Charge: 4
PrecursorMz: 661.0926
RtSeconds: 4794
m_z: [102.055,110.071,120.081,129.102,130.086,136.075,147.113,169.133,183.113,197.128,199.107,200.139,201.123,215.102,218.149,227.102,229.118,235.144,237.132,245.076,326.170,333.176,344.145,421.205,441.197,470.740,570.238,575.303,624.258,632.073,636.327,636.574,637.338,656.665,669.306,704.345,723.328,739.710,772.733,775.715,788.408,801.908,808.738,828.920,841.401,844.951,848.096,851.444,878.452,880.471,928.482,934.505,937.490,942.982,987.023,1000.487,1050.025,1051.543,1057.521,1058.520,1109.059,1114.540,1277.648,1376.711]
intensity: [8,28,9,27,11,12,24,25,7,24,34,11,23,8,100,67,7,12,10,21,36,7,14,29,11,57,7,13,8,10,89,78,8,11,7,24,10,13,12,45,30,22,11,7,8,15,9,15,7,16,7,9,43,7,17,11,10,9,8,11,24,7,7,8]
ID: VPEVDEVNALPRPAVDVHELEDAK
Certainty: 99%
Lower-ranked matches: none found
Calculated mass: 2640.3395 Da; Error: +0.7 ppm; Bond coverage: 17 of 23; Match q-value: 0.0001; Order not shown by the fragments: P11-D16, L20-E21
What each peak is: 102.055 Imm-E, 110.071 Imm-H, 129.102 y1-H2O, 130.086 y1-NH3, 147.113 y1, 169.133 a2, 197.128 b2, 199.107 int(PE-CO), 200.139 y2-H2O, 201.123 y2-NH3, 215.102 int(VD), 218.149 y2, 227.102 int(PE), 229.118 int(EV), 237.132 int(VH), 245.076 int(DE), 326.170 b3, 333.176 y3, 344.145 int(EVD), 421.205 y7^2, 441.197 int(PEVD), 470.740 y8^2, 570.238 int(PEVDE), 575.303 y5, 636.327 y23^4, 636.574 y23^4+i, 669.306 b6, 704.345 y6, 739.710 y20^3, 772.733 y21^3, 788.408 y14^2, 808.738 b22^3, 841.401 y7, 844.951 y15^2, 848.096 y23^3, 851.444 b16^2, 880.471 y16^2, 928.482 y17-H2O^2, 937.490 y17^2, 987.023 y18^2, 1051.543 y19^2, 1109.059 y20^2

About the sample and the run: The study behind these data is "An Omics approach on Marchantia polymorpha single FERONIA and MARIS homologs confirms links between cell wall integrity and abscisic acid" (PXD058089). organism=Marchantia polymorpha. Experimental condition: run type: fraction series; material: thallus with rhizoids; pooled conditions: Tak-1, Tak-2, Mpfer-1, Mpmri-1; extract: strong cation exchange fractionation; fraction: SCX fraction 7. Proteolysis was carried out with trypsin. For these measurements the instrument was Q Exactive Plus and fragmentation was done by HCD.